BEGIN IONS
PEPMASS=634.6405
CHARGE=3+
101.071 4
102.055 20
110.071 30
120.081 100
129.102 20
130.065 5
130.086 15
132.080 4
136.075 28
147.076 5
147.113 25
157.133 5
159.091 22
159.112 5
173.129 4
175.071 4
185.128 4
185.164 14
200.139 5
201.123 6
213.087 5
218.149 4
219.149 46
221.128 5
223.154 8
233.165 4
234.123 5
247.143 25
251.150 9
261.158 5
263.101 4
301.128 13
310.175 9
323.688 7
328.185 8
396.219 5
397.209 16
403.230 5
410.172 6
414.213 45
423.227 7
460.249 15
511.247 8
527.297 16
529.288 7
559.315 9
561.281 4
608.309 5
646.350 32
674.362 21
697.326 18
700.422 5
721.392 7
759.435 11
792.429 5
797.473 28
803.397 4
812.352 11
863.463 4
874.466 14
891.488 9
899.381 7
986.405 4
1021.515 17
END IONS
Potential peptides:
1. IYHIFLESSDWNSYK: 99%
Modified residues: none | Theoretical neutral mass: 1900.8996 Da | Backbone bonds with an ion: 11 of 14 | Measured neutral mass: 1900.900 Da
Fragment matches: {"immonium E": 102.055, "immonium H": 110.071, "immonium F": 120.081, "y1-H2O": 129.102, "y1-NH3": 130.086, "immonium Y": 136.075, "y2-NH3(2+)": 147.076, "y1": 147.113, "immonium W": 159.091, "internal-SS": 175.071, "internal-HI-CO": 223.154, "internal-IF-CO": 233.165, "internal-HI": 251.150, "internal-IF": 261.158, "internal-YH": 301.128, "y2": 310.175, "y3": 397.209, "b3": 414.213, "y4": 511.247, "b4": 527.297, "internal-YHIF": 561.281, "b5": 674.362, "y5": 697.326, "y6": 812.352, "y7": 899.381, "y8": 986.405}

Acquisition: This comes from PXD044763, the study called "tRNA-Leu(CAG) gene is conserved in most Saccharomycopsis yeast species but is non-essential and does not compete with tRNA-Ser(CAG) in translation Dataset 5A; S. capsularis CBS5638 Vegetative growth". In terms of species, the sample is from Saccharomycopsis capsularis. Cells scraped from YPD agar; Preomics iST lysis, LysC/trypsin digestion, with or without iST column fractionation; C18 nanoLC (60 or 180 min gradient) on Q Exactive, data-dependent top-12 HCD. Conditions of this sample: strain: CBS5638; material: cells; time: 3 days (vegetative growth); medium: YPD agar. enzyme=trypsin. Measured on Q Exactive. Fragment m/z values are singly charged equivalents where a charge could be assigned, and as recorded otherwise.